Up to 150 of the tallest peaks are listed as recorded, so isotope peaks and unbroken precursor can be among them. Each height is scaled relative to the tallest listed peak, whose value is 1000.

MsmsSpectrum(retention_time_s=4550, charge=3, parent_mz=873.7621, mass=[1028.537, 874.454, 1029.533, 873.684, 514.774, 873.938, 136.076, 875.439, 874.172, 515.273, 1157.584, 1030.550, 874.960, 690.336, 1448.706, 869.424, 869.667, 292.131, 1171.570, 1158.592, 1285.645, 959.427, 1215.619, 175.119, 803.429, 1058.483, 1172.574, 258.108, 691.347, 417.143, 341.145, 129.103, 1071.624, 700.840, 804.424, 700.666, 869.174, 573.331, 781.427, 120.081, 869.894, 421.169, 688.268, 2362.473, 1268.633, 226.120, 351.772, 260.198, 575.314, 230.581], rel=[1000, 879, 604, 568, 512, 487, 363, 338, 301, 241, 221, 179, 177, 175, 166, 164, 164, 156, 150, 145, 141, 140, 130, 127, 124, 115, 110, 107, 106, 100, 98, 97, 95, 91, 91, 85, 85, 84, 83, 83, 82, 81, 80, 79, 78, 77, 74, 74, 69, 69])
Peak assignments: 175.12: y1 +R, 575.31: y5, 690.34: y6 +D, 803.43: y7 +L, 1028.54: y9 +PQ, 514.77: y9 2+, 1157.58: y10 +E, 1285.65: y11 +Q, 1448.71: y12 +Y, 959.43: b10, 1058.48: b11 +V, 1171.57: b12 +L, 1268.63: y11-NH3, 417.14: b4-H2O, 688.27: b7-H2O, 226.12: internal-PQ, 258.11: internal-QE, 292.13: internal-YQ, 136.08: imm(Y), 515.27: y9 2+ isotope, 1029.53: y9 isotope, 1158.59: y10 isotope, 1172.57: b12 isotope
Candidate peptides:
- ESSMAAEGPVVLYQEPQLDDATLR	90%
Formula: C112H179N29O41S
Calculated mass: 2618.2534 Da
Share of listed intensity explained: 51%
Bonds covered: 10 of 23
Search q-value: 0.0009
From protein: Phosphatidylinositol-3,5-bisphosphate 3-phosphatase MTMR3 (Mtmr3, Q8K296)
Protein positions: 726-749
Protein's organism: Mus musculus
Observed mass: 2618.264 Da

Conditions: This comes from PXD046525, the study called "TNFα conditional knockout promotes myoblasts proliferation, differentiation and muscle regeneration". Taxonomy: Mus musculus. Recorded for this sample: material: primary myoblasts; genotype: floxed control (Tnf flox); time: 2 days differentiation; extract: cytoplasmic protein fraction. Proteolysis was carried out with trypsin. Instrument: Orbitrap Exploris 480 (fragmentation by HCD).